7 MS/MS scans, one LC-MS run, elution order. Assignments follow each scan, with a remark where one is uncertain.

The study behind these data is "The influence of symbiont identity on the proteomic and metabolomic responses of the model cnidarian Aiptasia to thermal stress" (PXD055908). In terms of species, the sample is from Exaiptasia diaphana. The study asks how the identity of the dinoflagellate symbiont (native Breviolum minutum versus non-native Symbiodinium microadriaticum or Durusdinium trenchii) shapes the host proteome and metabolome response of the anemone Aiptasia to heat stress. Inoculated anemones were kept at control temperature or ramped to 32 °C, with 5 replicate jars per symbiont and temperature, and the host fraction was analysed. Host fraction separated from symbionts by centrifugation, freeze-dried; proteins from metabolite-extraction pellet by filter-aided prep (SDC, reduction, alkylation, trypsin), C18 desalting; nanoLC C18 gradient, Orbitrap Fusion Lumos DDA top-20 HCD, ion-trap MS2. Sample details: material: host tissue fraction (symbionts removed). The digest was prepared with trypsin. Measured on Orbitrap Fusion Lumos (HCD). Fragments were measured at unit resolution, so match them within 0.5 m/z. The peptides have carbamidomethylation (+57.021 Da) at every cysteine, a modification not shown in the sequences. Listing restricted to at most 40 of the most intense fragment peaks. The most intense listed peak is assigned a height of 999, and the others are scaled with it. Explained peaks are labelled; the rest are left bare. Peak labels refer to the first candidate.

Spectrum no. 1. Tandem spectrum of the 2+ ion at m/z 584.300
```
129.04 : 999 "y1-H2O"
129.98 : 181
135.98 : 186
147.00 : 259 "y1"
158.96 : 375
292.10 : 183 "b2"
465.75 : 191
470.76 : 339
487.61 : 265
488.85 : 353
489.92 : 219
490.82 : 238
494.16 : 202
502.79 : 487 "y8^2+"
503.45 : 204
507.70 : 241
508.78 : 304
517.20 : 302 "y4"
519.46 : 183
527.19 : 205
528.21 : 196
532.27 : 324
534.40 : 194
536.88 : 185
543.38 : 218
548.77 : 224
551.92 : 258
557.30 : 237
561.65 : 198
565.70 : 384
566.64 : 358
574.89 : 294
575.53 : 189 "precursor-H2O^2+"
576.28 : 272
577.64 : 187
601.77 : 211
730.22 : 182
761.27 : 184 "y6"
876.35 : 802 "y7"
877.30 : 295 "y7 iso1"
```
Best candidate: YKDEDEKIK
Match confidence: 99%
Other candidates: none
Modified residues: none | Neutral mass: 1166.585 Da | Order taken from the database: E4-D5, E6-I8

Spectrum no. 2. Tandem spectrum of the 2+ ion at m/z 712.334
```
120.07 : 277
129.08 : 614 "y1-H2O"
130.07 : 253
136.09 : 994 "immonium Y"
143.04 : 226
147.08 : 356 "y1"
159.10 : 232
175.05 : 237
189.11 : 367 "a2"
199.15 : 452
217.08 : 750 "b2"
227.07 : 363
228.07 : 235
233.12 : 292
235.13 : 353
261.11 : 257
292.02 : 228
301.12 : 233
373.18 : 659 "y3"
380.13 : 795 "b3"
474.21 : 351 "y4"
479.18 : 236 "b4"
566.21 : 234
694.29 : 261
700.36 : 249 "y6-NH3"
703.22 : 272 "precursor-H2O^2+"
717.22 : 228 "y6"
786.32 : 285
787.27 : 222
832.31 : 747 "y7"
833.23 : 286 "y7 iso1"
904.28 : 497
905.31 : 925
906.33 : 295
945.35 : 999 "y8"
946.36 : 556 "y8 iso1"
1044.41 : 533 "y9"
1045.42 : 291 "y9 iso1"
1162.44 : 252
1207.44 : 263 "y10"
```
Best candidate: SEYVIDQDTPEK
Match confidence: 99%
Other candidates: none
Modified residues: none | Neutral mass: 1422.653 Da | Order taken from the database: S1-E2, Q7-D8, P10-E11

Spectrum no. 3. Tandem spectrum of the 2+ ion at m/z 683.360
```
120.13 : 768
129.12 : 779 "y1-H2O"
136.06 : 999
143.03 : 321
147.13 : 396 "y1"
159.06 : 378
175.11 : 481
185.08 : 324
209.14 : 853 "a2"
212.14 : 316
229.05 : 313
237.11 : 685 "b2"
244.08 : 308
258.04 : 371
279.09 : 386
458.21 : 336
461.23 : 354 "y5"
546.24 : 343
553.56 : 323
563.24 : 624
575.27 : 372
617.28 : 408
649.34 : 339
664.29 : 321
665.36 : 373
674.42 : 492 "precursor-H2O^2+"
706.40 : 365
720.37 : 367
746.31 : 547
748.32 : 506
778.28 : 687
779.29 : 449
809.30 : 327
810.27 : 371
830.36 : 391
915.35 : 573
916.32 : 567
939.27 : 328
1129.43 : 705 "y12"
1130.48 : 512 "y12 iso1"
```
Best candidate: HVGDLGNIVAGADK
Match confidence: 60%
Other candidates: none of these - 40%
Neutral mass: 1364.705 Da

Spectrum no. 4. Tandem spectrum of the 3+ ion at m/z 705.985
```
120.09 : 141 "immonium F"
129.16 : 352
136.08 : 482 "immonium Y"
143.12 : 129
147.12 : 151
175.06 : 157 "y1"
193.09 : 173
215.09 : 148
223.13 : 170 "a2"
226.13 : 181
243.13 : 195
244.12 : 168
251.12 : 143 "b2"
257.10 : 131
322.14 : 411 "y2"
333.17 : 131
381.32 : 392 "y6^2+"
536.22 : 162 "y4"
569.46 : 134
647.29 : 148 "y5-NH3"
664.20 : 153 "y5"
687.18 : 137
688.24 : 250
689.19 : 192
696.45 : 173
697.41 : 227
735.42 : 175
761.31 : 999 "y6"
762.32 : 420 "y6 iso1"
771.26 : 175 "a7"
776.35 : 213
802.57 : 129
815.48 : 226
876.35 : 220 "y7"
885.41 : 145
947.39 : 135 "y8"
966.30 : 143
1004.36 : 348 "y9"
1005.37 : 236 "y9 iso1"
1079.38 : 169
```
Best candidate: YSSSPYNQNAGADPQVDFR
Match confidence: 99%
Other candidates: none
Modified residues: none | Neutral mass: 2114.933 Da | Order taken from the database: Y1-S2, S3-A10, V16-D17

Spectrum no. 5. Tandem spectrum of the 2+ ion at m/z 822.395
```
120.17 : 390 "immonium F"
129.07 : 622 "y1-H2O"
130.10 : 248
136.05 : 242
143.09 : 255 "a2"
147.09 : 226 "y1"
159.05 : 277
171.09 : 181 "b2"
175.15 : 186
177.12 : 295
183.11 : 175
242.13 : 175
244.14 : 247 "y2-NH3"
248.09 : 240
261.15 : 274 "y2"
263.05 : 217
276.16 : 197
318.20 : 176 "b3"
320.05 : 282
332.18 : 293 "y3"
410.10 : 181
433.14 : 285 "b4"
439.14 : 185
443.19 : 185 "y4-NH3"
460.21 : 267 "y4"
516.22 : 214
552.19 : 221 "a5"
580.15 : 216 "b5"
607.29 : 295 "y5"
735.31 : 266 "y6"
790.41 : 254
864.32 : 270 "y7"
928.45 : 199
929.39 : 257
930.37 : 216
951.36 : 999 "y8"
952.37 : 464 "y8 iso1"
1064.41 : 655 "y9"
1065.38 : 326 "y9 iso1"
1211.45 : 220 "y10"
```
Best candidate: IGM(ox)DFLSEQFQANK
Match confidence: 99%
Other candidates: none
Modified residues: oxidation on M3 | Neutral mass: 1642.775 Da | Order taken from the database: I1-G2

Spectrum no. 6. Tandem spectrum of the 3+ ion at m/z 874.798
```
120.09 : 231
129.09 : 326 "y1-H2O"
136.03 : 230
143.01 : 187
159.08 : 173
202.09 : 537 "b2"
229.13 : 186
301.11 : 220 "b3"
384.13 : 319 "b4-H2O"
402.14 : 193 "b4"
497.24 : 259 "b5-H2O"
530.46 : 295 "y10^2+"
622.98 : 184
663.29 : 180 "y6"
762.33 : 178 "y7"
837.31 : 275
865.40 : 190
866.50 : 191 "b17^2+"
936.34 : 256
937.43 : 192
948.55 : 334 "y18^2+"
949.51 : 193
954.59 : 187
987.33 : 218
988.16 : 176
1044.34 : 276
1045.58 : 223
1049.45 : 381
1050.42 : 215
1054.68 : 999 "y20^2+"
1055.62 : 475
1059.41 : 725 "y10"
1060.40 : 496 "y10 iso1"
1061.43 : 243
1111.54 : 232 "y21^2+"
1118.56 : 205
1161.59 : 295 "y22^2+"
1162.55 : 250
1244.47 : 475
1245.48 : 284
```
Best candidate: SNVTLPDGRPENAVIPAEVSTTLNK
Match confidence: 90%
Other candidates: none
Modified residues: none | Neutral mass: 2621.372 Da | Order taken from the database: S1-N2, P6-D7, G8-I15, P16-A17, S20-K25

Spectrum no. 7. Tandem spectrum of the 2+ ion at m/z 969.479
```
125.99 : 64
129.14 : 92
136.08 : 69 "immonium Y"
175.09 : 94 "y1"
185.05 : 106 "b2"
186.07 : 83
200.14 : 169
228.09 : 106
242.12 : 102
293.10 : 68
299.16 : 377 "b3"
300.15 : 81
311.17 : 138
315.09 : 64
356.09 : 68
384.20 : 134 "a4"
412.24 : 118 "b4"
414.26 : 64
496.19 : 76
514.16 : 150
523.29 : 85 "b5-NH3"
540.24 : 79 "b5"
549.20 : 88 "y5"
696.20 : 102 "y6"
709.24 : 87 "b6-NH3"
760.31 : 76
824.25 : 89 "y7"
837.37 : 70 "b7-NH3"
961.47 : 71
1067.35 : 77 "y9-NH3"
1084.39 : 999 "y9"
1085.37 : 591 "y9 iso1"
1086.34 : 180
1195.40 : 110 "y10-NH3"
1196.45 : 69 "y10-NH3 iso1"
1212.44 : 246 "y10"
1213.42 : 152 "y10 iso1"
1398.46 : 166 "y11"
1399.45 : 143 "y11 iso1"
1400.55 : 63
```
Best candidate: LANIQWQPYQFSSAER
Match confidence: 99%
Other candidates: none
Modified residues: none | Neutral mass: 1936.943 Da | Order taken from the database: L1-A2, P8-Y9, S12-E15